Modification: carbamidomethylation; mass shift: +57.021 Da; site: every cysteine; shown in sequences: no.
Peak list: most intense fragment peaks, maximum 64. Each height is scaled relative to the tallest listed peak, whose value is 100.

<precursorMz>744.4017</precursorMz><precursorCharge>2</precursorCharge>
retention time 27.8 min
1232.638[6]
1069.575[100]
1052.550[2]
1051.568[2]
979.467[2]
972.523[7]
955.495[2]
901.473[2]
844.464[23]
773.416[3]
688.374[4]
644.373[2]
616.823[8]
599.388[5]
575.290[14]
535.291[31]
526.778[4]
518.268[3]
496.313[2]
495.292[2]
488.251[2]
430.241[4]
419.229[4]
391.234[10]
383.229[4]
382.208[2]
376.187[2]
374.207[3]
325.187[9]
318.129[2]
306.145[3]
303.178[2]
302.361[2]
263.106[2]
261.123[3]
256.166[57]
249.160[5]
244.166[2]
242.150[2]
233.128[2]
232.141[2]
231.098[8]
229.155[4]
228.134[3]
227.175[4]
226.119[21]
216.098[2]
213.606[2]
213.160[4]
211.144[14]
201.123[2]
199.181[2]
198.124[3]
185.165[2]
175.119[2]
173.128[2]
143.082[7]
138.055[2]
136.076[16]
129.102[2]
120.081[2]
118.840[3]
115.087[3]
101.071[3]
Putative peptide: AALYPQVGLGSQAGR
Assignment confidence: 99%
PTMs: none | Molecular formula: C65H106N20O20 | Calculated mass: 1486.7892 Da | Explained intensity: 79% | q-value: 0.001 | Observed mass: 1486.789 Da
What each peak is: 101.07: Imm-Q | 115.09: a2 | 136.08: Imm-Y | 143.08: b2 | 175.12: y1 | 198.12: internal PQ-28 | 216.10: internal SQ | 226.12: internal PQ | 228.13: internal QV | 232.14: y2 | 233.13: internal YP-28 | 256.17: b3 | 261.12: internal YP | 303.18: y3 | 325.19: internal PQV | 374.21: internal LYP | 382.21: internal PQVG | 391.23: a4 | 419.23: b4 | 488.25: internal YPQV | 495.29: internal PQVGL | 518.27: y5 | 526.78: y11-17^2 | 535.29: y11^2 | 575.29: y6 | 616.82: y12^2 | 688.37: y7 | 844.46: y9 | 955.50: y10-17 | 972.52: y10 | 1051.57: y11-18 | 1052.55: y11-17 | 1069.58: y11 | 1232.64: y12

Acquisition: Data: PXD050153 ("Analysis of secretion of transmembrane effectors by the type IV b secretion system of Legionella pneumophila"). Origin (species): Legionella pneumophila. The proteins had been digested by trypsin. MS instrument: Q Exactive | fragmentation: HCD.